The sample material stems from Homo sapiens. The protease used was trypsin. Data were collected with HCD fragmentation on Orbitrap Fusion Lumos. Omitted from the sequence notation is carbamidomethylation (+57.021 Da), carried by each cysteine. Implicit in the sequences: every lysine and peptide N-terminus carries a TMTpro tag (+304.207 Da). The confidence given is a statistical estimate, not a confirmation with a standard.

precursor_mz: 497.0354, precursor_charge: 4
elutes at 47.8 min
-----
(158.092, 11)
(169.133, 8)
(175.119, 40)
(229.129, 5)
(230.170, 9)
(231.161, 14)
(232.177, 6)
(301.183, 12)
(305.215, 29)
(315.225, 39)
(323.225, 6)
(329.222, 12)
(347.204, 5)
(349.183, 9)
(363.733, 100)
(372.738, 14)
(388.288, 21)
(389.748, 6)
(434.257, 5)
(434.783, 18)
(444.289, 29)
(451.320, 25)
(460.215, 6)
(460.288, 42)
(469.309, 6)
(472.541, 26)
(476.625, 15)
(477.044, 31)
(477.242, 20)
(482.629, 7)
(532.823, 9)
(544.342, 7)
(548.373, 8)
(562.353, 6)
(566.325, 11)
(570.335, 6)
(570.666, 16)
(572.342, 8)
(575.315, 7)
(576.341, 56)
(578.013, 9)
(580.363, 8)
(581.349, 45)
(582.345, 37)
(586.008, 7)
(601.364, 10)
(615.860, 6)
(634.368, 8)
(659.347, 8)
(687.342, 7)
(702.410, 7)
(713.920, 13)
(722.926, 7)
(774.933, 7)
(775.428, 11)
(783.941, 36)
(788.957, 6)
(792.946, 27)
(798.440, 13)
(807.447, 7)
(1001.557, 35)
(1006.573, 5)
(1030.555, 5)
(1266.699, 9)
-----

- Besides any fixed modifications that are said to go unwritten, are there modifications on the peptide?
  Yes. What should be reported: phosphorylation on S4.

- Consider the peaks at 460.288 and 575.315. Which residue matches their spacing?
  The peaks are 115.027 apart, matching aspartate (D) with residue mass 115.027.

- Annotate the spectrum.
  y1+ 175.119, y3+ 347.204, y4+ 460.288, y5+ 575.315, y7++ 532.823, y8++ 581.349, b1++ 231.161, b3++ 329.222, y1-NH3+ 158.092, y2-NH3+ 229.129, y8-H2O++ 572.342, y9-H3PO4++ 615.860, y11-H3PO4++ 713.920, b4-H3PO4++ 363.733, precursor-H3PO4++++ 472.541, internal-PGKD 702.410, tag ion 305.215

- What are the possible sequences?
  RPVS(+79.97)PGKDITAR
Assignment confidence: secure

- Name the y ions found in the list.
  y1, y3, y4, y5, y7 and y8.